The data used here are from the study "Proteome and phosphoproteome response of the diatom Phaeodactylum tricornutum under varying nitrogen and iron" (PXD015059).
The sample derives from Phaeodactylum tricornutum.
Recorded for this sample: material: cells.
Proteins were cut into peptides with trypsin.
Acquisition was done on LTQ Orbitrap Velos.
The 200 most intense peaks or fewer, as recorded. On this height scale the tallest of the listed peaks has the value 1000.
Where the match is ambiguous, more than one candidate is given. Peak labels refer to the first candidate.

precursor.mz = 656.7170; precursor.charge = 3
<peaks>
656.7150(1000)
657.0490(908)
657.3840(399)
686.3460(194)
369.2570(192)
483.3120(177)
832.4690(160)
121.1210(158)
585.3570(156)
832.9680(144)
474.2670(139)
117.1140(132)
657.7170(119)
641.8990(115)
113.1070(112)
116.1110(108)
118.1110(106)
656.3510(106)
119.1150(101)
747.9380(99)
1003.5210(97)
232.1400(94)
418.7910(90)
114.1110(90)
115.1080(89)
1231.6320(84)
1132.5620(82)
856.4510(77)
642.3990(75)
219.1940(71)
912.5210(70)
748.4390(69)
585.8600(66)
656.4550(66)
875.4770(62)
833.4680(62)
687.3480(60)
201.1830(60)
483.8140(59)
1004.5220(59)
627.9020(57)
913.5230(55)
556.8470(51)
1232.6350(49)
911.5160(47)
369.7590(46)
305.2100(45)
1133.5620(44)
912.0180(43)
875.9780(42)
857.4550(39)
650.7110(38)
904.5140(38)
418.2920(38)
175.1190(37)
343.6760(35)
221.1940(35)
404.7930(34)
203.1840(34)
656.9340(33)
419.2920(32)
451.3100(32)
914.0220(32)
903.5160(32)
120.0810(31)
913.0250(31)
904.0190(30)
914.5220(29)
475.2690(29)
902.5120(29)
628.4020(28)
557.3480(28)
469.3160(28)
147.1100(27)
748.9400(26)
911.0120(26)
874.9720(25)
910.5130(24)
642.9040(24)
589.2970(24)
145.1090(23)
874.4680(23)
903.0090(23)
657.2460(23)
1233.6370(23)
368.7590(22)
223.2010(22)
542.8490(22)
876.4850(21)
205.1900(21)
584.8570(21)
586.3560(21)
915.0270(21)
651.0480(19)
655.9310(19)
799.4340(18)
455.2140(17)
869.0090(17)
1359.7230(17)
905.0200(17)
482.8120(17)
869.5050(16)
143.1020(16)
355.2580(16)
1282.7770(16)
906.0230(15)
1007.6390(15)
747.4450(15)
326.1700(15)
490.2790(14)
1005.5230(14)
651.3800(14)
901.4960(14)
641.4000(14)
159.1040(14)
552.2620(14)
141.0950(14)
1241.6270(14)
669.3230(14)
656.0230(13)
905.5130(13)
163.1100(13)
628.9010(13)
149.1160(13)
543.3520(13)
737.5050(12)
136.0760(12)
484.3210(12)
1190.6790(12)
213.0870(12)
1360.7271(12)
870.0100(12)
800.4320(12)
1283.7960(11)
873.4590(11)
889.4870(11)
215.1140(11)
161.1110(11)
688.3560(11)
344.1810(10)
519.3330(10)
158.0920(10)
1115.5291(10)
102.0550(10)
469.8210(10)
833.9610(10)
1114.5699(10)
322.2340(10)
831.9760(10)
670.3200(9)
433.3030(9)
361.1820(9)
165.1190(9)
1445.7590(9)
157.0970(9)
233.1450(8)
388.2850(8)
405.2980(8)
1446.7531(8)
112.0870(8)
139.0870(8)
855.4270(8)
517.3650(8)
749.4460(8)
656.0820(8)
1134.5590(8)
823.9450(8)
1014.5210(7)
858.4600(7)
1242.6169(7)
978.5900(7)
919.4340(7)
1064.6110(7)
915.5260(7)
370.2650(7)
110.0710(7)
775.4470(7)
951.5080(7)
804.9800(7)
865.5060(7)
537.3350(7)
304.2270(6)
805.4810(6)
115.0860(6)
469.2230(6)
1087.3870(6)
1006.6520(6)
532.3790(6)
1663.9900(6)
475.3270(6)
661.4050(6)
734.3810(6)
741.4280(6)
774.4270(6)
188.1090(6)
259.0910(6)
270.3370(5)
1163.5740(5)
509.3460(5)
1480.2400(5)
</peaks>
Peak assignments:
- y1, 175.12
- y2, 232.14
- y3, 361.18
- y4, 474.27
- y5, 589.30
- y6, 686.35
- y6++, 343.68
- y7, 799.43
- y8, 856.45
- y9, 1003.52
- y10, 1132.56
- y11, 1231.63
- b1, 737.51
- b1++, 369.26
- b2++, 418.79
- b3++, 483.31
- b4++, 556.85
- b5++, 585.36
- b6, 1282.78
- b6++, 641.90
- b8++, 747.94
- b10++, 869.01
- y1-NH3, 158.09
- y2-NH3, 215.11
- y6-NH3, 669.32
- y10-H2O, 1114.57
- y10-NH3, 1115.53
- prec-H2O+++, 650.71
- prec+++, 656.72
- int(PD), 213.09
- int(LPD), 326.17
- int(PDLE), 455.21
- imm(E), 102.06
- imm(R-NH3), 112.09
- tag ion, 305.21
- reporter ion, 113.11
- reporter ion, 114.11
- reporter ion, 115.11
- reporter ion, 116.11
- reporter ion, 117.11
- reporter ion, 118.11
- reporter ion, 119.12
- reporter ion, 121.12
- y2 M+1, 233.15
- y6++ M+1, 344.18
- b1++ M+1, 369.76
- b2++ M+1, 419.29
- y4 M+1, 475.27
- b3++ M+1, 483.81
- b4++ M+1, 557.35
- b5++ M+1, 585.86
- b5++ M+2, 586.36
- b6++ M+1, 642.40
- b6++ M+2, 642.90
- prec-H2O+++ M+1, 651.05
- prec-H2O+++ M+2, 651.38
- prec+++ M+1, 657.05
- prec+++ M+2, 657.38
- prec+++ M+3, 657.72
- y6-NH3 M+1, 670.32
- y6 M+1, 687.35
- y6 M+2, 688.36
- b8++ M+1, 748.44
- b8++ M+2, 748.94
- b8++ M+3, 749.45
- y7 M+1, 800.43
- y8 M+1, 857.46
- y8 M+2, 858.46
- b10++ M+1, 869.51
- b10++ M+2, 870.01
- y9 M+1, 1004.52
- y9 M+2, 1005.52
- y10 M+1, 1133.56
- y10 M+2, 1134.56
- y11 M+1, 1232.64
- y11 M+2, 1233.64
Possible identities:
  (itraq8)-K(itraq8)VEFGLPDLEGR - 0.99
Molecular formula: C75[13C]14H146N22[15N]2O25
Theoretical neutral mass: 1967.1301 Da
Precursor mass error: -0.5 ppm
Bonds covered: 11 of 11
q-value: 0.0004
Protein match: AAA+ ATPase domain-containing protein (PHATR_28219, B5Y3S3)
Organism: Phaeodactylum tricornutum
Observed mass: 1967.129 Da